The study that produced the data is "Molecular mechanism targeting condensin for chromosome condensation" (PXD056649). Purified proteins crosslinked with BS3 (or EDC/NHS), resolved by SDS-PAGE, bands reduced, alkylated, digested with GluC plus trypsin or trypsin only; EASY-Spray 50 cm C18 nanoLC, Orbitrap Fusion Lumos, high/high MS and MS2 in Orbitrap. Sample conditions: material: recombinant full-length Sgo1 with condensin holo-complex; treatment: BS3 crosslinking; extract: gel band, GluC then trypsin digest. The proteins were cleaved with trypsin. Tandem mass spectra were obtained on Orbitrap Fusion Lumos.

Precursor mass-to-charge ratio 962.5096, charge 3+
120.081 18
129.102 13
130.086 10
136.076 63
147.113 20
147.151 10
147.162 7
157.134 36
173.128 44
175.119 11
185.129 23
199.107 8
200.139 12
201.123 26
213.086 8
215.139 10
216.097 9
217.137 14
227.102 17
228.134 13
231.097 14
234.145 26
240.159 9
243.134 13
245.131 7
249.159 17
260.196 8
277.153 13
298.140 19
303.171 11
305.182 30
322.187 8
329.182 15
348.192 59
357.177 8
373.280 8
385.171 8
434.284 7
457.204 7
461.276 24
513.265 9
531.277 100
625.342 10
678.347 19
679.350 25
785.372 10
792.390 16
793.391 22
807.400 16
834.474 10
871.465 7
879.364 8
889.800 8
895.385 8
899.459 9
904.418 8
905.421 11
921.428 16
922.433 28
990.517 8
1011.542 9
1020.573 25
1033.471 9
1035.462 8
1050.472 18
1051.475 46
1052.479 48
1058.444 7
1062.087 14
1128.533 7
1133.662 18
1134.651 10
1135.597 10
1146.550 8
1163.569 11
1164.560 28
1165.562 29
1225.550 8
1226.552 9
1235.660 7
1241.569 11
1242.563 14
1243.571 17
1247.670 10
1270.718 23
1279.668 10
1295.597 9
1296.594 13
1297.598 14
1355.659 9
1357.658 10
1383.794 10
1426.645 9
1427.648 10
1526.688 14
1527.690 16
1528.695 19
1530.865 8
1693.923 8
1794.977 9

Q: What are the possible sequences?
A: SIQSSLM(+15.99)TNLTYFLHLSVFNAELLK
Certainty: high, 99%

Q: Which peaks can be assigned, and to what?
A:
m/z 136.076: Y immonium
m/z 173.128: a2
m/z 201.123: b2
m/z 1020.573: y9
m/z 1270.718: y11
m/z 147.113: y1
m/z 1133.662: y10
m/z 120.081: F immonium
m/z 329.182: b3
m/z 1062.087: y18^2+
m/z 129.102: y1-H2O
m/z 834.474: y7
m/z 130.086: y1-NH3
m/z 1383.794: y12
m/z 1135.597: y19^2+
m/z 1794.977: y15
m/z 1355.659: b12
m/z 373.280: y3
m/z 260.196: y2
m/z 1693.923: y14
m/z 1530.865: y13
m/z 1235.660: y21^2+

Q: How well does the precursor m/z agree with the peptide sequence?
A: The calculated m/z equals 962.5088; accordingly, the error equals +0.9 ppm.

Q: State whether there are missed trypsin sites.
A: It has none.

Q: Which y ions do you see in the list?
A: y1, y2, y3, y7, y9, y10, y11, y12, y13, y14, y15, y18, y19 and y21.

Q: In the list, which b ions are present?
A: b2, b3 and b12.